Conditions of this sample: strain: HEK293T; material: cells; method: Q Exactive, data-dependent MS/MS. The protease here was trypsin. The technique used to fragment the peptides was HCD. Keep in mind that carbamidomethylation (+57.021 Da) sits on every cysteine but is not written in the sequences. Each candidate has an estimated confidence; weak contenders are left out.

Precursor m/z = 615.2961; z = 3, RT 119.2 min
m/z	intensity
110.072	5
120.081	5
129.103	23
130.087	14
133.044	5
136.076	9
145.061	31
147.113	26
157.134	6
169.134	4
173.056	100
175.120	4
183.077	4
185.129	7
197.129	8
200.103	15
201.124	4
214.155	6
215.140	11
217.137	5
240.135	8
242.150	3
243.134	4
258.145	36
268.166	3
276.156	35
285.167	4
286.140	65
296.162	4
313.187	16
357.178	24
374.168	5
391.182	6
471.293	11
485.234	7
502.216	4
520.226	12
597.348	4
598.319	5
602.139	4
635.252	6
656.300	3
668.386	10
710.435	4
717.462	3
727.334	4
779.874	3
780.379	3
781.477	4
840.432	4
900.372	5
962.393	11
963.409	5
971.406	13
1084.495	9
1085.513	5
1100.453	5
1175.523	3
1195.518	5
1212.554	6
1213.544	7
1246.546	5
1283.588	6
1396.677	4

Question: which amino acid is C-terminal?
K, lysine.

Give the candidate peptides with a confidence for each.
- [+43.0058]-ELAQIAGRPTEDEDEK, probability 0.99

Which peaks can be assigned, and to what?
129.10 is y1-18, 130.09 is y1-17, 145.06 is a1, 147.11 is y1, 157.13 is int LA-28, 173.06 is b1, 185.13 is int LA, 200.10 is int AQ, 214.16 is int QI-28, 242.15 is int QI, 258.15 is a2, 276.16 is y2, 285.17 is int AGR, 286.14 is b2, 313.19 is int LAQ, 357.18 is b3, 391.18 is y3, 485.23 is b4, 502.22 is y4-18, 520.23 is y4, 598.32 is b5, 635.25 is y5, 779.87 is y14^2, 780.38 is y14^2 iso1, 962.39 is y8, 1175.52 is y10, 1246.55 is y11

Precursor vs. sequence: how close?
A theoretical m/z of 615.2938 puts the error at +3.7 ppm.

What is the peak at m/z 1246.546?
Peak at m/z 1246.546, assigned y11: the last 11 residues (AGRPTEDEDEK), charge 1+.

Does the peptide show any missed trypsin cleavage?
The peptide contains none.